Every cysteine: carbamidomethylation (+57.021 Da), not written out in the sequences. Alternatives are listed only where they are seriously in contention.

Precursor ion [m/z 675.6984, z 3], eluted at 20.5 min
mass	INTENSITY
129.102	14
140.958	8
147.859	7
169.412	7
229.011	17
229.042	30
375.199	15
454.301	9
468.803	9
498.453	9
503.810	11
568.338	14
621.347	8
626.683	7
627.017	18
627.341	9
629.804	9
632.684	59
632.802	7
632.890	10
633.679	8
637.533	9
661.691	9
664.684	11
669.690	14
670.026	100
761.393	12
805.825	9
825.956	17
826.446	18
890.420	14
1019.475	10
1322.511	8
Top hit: KRRALAAPAAEEKEEARE (0.90)
Explained intensity: 42% | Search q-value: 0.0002 | Organism: Homo sapiens | Observed mass: 2024.073 Da
Peak assignments:
375.199	y3
503.810	b10 2+
568.338	b11 2+
629.804	y11 2+
669.690	prec-H2O 3+
670.026	prec-NH3 3+
761.393	y6
825.956	b15 2+
890.420	y7
1019.475	y8

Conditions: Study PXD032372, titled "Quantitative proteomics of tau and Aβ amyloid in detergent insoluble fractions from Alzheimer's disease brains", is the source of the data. Origin (species): Homo sapiens. Conditions of this sample: material: frontal cortex; clinical group: Alzheimer's disease. Digestion was done with Lys-N. Fragmentation: HCD; instrument: Orbitrap Eclipse.